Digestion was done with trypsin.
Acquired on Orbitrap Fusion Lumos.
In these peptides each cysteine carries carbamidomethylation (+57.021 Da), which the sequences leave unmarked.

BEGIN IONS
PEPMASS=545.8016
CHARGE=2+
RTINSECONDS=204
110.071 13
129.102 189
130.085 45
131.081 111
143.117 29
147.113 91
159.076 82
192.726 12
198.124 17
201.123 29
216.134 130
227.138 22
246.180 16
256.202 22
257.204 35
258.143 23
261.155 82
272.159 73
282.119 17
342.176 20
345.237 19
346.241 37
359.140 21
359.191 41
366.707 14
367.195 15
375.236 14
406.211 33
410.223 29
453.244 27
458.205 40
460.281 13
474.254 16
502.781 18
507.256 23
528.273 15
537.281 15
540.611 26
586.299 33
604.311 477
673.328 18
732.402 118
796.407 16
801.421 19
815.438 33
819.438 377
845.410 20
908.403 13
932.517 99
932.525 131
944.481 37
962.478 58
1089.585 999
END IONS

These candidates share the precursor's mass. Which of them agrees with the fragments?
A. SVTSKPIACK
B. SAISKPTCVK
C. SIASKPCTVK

Answer: B
Compare the matched b and y ions: 2 for A, 15 for B and 13 for C.

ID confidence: very strong
Assigned peaks: y5 at 604.31; y7 at 819.44; y1-H2O at 129.10; y8 at 932.53; int SK at 216.13; y6 at 732.40; a2 at 131.08; y1 at 147.11; b2 at 159.08; b3 at 272.16; y1-NH3 at 130.09; b4 at 359.19; int PTCV at 458.21; b9 at 944.48; y3 at 406.21; y5-H2O at 586.30; y7++ at 410.22; int IS at 201.12; y4 at 507.26; int PTC at 359.14; b8 at 845.41; y7-H2O at 801.42; int SK-H2O at 198.12; y2 at 246.18; parent-NH3++ at 537.28; y6++ at 366.71